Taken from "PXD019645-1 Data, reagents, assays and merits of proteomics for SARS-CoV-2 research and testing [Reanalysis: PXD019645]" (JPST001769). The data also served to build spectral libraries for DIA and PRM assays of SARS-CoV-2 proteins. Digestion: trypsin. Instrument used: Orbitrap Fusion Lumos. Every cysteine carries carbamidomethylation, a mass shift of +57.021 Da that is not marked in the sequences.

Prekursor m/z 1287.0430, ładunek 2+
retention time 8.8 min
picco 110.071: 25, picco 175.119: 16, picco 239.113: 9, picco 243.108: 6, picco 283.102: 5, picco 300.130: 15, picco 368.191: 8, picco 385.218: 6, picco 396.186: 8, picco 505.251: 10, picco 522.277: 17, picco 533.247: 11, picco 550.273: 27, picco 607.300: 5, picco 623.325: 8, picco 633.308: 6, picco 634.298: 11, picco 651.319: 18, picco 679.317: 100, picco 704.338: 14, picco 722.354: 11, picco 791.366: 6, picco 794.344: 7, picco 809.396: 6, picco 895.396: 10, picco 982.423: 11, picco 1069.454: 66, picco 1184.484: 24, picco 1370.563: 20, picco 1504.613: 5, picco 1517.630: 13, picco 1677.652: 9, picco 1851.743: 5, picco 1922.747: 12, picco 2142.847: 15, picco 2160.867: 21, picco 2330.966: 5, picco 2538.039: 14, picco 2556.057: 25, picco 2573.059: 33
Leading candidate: NGAGLHTASSCFWDSSTDGSCTVR
Match probability: 99%
PTMs: only the fixed ones
Calculated monoisotopic mass: 2572.0707 Da
Intensity explained: 85%
Cleavages seen: 17 of 23
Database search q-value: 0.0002
Residues the ladder does not order: N1-A3, G19-V23
Peak labels: 110.071 [imm H], 175.119 [y1+], 239.113 [internal HT], 243.108 [b3+], 283.102 [b4-NH3+], 300.130 [b4+], 396.186 [b5-NH3+], 522.277 [a6+], 533.247 [b6-NH3+], 550.273 [b6+], 623.325 [a7+], 633.308 [b7-H2O+], 634.298 [b7-NH3+], 651.319 [b7+], 679.317 [y6+], 722.354 [b8+], 794.344 [y7+], 809.396 [b9+], 895.396 [y8+], 982.423 [y9+], 1069.454 [y10+], 1184.484 [y11+], 1370.563 [y12+], 1504.613 [b14+], 1517.630 [y13+], 1677.652 [y14+], 1922.747 [y17+], 2142.847 [y19-H2O+], 2160.867 [y19+], 2330.966 [y21+], 2573.059 [parent+]